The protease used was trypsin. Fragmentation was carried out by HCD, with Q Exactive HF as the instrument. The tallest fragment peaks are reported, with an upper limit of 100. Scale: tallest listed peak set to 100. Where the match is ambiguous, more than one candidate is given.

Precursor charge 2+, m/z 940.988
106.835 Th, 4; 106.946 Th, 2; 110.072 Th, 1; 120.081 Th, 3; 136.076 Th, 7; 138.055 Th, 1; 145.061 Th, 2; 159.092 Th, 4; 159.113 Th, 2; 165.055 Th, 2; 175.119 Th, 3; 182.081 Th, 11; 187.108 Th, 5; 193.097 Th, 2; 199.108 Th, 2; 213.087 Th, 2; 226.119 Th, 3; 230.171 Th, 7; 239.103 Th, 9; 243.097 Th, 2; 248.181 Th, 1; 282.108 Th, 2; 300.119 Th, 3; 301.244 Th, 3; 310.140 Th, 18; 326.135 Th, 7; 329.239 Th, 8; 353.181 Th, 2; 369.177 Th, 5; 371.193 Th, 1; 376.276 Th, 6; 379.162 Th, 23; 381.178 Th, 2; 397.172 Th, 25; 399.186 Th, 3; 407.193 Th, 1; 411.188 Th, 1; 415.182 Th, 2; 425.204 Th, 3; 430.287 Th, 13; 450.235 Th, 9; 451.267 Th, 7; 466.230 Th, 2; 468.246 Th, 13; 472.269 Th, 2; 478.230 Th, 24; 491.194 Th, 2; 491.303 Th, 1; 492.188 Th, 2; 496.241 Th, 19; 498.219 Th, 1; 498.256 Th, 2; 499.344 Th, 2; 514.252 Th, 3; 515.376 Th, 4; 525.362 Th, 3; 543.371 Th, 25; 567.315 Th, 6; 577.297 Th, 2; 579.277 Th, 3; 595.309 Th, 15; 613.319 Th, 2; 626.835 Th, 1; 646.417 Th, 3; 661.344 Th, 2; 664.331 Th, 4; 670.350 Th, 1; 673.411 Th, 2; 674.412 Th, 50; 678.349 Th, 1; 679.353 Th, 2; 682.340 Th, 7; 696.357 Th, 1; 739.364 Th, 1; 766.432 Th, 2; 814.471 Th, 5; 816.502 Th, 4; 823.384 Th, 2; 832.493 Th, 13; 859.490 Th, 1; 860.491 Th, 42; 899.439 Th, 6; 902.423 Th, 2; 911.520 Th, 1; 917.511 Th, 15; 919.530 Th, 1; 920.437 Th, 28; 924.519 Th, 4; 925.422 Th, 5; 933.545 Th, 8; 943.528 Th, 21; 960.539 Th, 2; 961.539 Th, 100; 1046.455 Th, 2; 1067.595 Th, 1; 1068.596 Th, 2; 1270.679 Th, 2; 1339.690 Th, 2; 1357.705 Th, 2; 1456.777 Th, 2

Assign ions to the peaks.
182.081 is y1 +Y | 239.103 is y2 +G | 326.135 is y3 +S | 425.204 is y4 +V | 823.384 is y8 | 920.437 is y9 +P | 329.239 is b1 +[+229.1629]-V | 430.287 is b2 +T | 543.371 is b3 +I | 674.412 is b4 +M | 860.491 is b5 +W | 961.539 is b6 +T | 1270.679 is b9 +PPD | 1357.705 is b10 +S | 1456.777 is b11 +V | 407.193 is y4-H2O | 902.423 is y9-H2O | 525.362 is b3-H2O | 943.528 is b6-H2O | 1339.690 is b10-H2O | 301.244 is a1 | 515.376 is a3 | 646.417 is a4 | 832.493 is a5 | 933.545 is a6 | 145.061 is SG internal | 159.113 is SV-CO internal | 187.108 is SV internal | 199.108 is TP internal | 213.087 is PD internal | 282.108 is PDS-H2O internal | 300.119 is PDS internal | 310.140 is PPD internal | 397.172 is PPDS internal | 399.186 is PDSV internal | 411.188 is TPPD internal | 496.241 is PPDSV internal | 498.256 is PDSVV internal | 595.309 is PPDSVV internal | 136.076 is immonium Y | 159.092 is immonium W | 230.171 is whole tag

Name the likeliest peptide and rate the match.
1. [+229.1629]-VTIMWTPPDSVVSGY: near certain, 99%